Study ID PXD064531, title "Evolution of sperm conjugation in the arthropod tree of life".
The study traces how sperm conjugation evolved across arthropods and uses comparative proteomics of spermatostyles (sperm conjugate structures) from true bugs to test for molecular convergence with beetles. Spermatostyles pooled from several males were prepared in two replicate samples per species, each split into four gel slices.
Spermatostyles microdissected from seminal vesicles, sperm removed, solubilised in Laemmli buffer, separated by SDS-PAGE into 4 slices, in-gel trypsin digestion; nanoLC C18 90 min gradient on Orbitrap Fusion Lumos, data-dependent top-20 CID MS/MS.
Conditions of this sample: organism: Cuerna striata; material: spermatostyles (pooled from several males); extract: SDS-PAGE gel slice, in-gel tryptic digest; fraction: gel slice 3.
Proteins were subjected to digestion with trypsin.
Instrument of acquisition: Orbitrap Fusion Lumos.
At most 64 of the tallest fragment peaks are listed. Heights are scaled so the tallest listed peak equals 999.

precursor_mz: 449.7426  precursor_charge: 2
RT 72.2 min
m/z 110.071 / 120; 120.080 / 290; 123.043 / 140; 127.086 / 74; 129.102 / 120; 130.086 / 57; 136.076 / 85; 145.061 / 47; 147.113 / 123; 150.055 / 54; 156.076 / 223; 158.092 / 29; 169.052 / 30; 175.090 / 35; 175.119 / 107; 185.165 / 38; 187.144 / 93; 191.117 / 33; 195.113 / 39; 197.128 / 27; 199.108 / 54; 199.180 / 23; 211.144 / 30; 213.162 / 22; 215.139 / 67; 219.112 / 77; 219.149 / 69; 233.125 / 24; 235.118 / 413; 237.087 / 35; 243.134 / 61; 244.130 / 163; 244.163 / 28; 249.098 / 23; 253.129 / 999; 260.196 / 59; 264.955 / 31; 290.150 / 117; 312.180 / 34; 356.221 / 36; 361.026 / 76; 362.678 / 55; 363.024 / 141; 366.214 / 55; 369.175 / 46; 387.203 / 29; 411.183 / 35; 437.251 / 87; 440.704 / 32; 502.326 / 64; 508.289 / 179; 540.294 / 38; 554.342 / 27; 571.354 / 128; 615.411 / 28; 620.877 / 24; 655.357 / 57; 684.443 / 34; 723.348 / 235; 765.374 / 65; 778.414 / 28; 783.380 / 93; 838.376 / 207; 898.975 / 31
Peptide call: SGVFAALPH
How sure: confident
Formula: C42H63N11O11; Monoisotopic mass: 897.4709 Da; Precursor error: -0.2 ppm; Matched intensity: 46%; Cleavages seen: 7 of 8; Protein match: Major facilitator superfamily (MFS) profile domain-containing protein (g.13611, A0A1B6EXG4); Protein positions: 331-339; Neutral mass: 897.471 Da; Residues the ladder does not order: S1-G2
Identified fragments: 110.071 immonium H | 120.080 immonium F | 145.061 b2 | 156.076 y1 | 235.118 y2-H2O | 244.130 b3 | 253.129 y2 | 290.150 FAA internal | 366.214 y3 | 437.251 y4 | 508.289 y5 | 655.357 y6